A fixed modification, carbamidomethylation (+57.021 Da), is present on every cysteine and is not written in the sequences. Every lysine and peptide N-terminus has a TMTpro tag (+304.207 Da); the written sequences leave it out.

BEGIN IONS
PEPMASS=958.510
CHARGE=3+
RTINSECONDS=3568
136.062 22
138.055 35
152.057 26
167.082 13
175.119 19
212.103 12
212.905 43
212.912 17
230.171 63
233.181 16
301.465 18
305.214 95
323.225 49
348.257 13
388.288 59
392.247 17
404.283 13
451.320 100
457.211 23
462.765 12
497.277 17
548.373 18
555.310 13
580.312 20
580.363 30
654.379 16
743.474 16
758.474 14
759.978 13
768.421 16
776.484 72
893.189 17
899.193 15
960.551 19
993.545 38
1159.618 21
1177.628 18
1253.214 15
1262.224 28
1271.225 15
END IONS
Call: SYVNRS[Phospho]PS[Phospho]PNVKPVEK
Certainty: 99%
Runners-up: n/a
Chemical formula: C103[13C]21H206N26[15N]6O40P2 | Theoretical neutral mass: 2872.5071 Da | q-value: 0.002 | Source protein: BCLAF1 and THRAP3 family member 3 (Bclaf3, A2AG58) | Location: 73-88 | Neutral mass: 2872.508 Da | Order not shown by the fragments: S6-S8, P9-K12, P13-V14
Assigned peaks: y1+ = 451.320 | y2+ = 580.363 | y4+ = 776.484 | y8++ = 759.978 | b1+ = 392.247 | b2+ = 555.310 | b3+ = 654.379 | b4+ = 768.421 | b5++ = 462.765 | y4-H2O+ = 758.474 | b6-H3PO4+ = 993.545 | b6-H3PO4++ = 497.277 | internal-PNVK = 743.474 | whole tag = 305.214

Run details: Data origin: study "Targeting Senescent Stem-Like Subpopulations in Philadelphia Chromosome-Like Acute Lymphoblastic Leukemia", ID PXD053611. Sample: Mus musculus. Conditions of this sample: run type: fraction series; material: leukemia cells from xenograft; health: CRLF2-rearranged Ph-like B-cell acute lymphoblastic leukemia; treatment: ruxolitinib in vivo; extract: TiO2 phosphopeptide enrichment; mixed channels: ruxolitinib 0, 3, 7, 28, 56 days in two xenograft models; fraction: 18. Digestion protease: trypsin. Data were collected with HCD fragmentation on Q Exactive HF.